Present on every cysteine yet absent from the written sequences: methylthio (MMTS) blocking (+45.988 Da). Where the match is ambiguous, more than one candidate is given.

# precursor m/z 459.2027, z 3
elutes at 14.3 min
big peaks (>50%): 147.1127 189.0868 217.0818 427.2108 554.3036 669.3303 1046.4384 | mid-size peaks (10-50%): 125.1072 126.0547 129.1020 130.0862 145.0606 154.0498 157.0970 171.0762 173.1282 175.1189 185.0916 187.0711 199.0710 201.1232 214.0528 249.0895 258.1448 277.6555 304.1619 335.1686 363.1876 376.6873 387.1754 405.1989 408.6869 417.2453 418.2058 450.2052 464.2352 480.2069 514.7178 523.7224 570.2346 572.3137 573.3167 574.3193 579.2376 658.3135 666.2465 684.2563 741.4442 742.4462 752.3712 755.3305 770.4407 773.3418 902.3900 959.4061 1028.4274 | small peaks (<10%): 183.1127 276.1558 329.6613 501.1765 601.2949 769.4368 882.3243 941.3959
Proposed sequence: LSESGEN[Deamidated]GHTSEK
P(correct): 99%
Modifications: deamidation on N7
Formula: C54H86N16O26
Precursor mass error: -2.6 ppm
Share of listed intensity explained: 37%
Cleavages seen: 11 of 12
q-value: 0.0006
From protein: Uncharacterized protein (AXG93_4360s1130, A0A176W1C0)
Residues: 252-264
Protein's organism: Marchantia polymorpha
Neutral mass: 1374.586 Da
Order taken from the database: L1-S2
Peak labels:
ion	m/z
y1	147.1127
y2	276.1558
y3	363.1876
y4	464.2352
y5	601.2949
y6	658.3135
y6^2	329.6613
y7	773.3418
y7^2	387.1754
y8	902.3900
y9	959.4061
y9^2	480.2069
y10	1046.4384
y10^2	523.7224
b2	201.1232
y1-H2O	129.1020
y1-NH3	130.0862
y2-H2O	258.1448
y7-H2O	755.3305
y9-H2O	941.3959
y10-H2O	1028.4274
y10-H2O^2	514.7178
y11-H2O^2	579.2376
b2-H2O	183.1127
a2	173.1282

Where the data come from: Organism(s): Marchantia polymorpha. The digesting enzyme was trypsin. The fragmentation method was HCD, and the measurements were made on Orbitrap Exploris 480.